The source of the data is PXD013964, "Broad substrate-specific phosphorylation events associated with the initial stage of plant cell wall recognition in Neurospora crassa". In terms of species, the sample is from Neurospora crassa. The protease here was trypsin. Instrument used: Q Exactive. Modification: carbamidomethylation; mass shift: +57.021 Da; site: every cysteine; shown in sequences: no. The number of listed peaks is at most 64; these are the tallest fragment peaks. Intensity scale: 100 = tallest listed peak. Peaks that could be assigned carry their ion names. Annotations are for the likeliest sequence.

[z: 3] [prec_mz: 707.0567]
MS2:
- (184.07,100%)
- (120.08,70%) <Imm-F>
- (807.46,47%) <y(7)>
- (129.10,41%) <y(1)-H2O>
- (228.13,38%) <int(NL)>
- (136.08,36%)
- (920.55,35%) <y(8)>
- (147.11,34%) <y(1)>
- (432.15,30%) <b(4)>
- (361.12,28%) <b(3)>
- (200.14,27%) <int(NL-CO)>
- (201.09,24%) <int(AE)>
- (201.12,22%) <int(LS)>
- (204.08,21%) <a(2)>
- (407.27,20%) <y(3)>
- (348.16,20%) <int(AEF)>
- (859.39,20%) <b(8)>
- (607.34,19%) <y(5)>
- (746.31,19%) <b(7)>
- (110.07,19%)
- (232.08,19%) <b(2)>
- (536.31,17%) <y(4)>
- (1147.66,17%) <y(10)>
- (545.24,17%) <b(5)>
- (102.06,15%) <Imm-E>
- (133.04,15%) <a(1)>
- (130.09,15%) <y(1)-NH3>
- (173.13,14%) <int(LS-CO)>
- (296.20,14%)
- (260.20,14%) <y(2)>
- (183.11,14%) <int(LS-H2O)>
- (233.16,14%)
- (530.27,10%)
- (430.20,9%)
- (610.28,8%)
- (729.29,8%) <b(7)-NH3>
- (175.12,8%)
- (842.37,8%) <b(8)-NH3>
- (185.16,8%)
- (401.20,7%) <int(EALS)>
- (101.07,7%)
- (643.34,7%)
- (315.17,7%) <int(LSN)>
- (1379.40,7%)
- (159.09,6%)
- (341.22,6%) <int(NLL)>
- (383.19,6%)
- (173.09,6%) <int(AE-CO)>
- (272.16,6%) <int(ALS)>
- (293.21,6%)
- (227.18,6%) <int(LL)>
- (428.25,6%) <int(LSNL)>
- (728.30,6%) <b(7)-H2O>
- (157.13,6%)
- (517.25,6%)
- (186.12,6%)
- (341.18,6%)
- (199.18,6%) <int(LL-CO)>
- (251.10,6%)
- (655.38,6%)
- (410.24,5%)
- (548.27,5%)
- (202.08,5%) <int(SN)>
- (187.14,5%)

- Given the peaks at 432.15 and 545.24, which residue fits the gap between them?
  With a residue mass of 113.08, leucine or isoleucine (L/I) matches the gap of 113.09.

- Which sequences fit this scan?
  1) CAEALSNLLNLLSIAEFIK [0.99]

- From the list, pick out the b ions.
  b2, b3, b4, b5, b7 and b8.

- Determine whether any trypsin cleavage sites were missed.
  None were missed.

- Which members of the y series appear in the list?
  y1, y2, y3, y4, y5, y7, y8 and y10.

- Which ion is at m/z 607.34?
  The peak at m/z 607.34 comes from y(5), that is, the last 5 residues (AEFIK), charge 1+.